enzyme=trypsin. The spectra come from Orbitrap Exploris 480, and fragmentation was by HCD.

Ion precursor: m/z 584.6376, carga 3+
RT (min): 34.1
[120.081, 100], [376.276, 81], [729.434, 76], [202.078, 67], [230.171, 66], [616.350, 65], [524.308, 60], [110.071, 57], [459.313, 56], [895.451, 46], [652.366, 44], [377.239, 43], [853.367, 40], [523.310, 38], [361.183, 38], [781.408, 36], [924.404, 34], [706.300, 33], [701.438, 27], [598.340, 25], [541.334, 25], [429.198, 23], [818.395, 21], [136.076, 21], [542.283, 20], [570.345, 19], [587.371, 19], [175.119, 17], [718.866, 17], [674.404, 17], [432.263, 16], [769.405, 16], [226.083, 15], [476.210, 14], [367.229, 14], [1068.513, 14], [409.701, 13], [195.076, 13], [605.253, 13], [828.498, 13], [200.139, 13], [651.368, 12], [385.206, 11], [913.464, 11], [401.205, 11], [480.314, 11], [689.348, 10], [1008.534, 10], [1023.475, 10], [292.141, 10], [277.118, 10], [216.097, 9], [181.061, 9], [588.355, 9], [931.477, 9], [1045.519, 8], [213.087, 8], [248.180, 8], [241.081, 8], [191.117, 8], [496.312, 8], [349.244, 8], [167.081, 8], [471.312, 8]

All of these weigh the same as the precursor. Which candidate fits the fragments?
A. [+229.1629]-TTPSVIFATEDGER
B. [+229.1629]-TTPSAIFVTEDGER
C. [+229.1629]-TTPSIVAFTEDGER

Chosen: C ([+229.1629]-TTPSIVAFTEDGER). The b and y ion matches total 9 for A, 7 for B and 12 for C.

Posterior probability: 0.99
Ion assignments:
* 120.081 = Imm-F
* 175.119 = y1
* 230.171 = tag ion
* 361.183 = y3
* 432.263 = b2
* 476.210 = y4
* 588.355 = a4
* 598.340 = b4-H2O
* 605.253 = y5
* 616.350 = b4
* 701.438 = a5
* 706.300 = y6
* 729.434 = b5
* 828.498 = b6
* 853.367 = y7
* 924.404 = y8
* 1023.475 = y9